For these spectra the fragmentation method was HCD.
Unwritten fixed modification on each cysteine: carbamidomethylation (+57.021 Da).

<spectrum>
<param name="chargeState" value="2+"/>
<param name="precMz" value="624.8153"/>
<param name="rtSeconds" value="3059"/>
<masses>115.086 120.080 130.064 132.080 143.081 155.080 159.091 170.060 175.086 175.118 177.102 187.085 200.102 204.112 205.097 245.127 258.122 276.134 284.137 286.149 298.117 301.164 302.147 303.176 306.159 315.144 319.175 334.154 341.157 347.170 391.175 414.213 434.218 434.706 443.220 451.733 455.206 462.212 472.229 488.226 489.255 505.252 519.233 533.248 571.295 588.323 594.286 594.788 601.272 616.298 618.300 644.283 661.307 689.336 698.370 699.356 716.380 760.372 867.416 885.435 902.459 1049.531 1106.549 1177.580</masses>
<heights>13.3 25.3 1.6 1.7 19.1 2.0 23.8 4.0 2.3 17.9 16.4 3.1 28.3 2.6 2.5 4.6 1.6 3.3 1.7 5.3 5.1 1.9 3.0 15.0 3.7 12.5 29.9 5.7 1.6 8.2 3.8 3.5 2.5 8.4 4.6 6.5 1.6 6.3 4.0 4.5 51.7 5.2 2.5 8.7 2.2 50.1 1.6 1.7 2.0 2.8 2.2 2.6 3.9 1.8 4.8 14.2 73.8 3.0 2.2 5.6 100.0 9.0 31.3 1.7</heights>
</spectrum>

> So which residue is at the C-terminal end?
Arginine, written R.

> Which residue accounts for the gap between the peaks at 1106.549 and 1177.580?
The step is 71.031; alanine (A) has residue mass 71.037 and matches it.

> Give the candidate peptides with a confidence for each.
1. AAGFWQVWQR	0.99

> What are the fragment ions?
y1 175.12
y2 303.18
y3 489.26
y4 588.32
y5 716.38
y6 902.46
y6++ 451.73
y7 1049.53
y8 1106.55
y9 1177.58
b2 143.08
b3 200.10
b4 347.17
b5 533.25
b6 661.31
b7 760.37
y2-NH3 286.15
y3-NH3 472.23
y4-NH3 571.30
y5-NH3 699.36
y6-NH3 885.44
y6-NH3++ 443.22
b6-NH3 644.28
a2 115.09
a4 319.18
a5 505.25
p-NH3++ 616.30
int. GF-CO 177.10
int. GF 205.10
int. AGF 276.13
int. FW-CO 306.16
int. WQ 315.14
int. FW 334.15
int. GFW 391.18
int. WQV 414.21
int. FWQ 462.21
int. GFWQ 519.23
imm. F 120.08
imm. W 159.09

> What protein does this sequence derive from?
Secretagogin (SCGN, O76038), residues 14 to 23.

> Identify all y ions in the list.
y1, y2, y3, y4, y5, y6, y7, y8 and y9.

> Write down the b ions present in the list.
b2, b3, b4, b5, b6 and b7.

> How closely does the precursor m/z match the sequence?
m/z calculated: 624.8173. Resulting error: -3.1 ppm.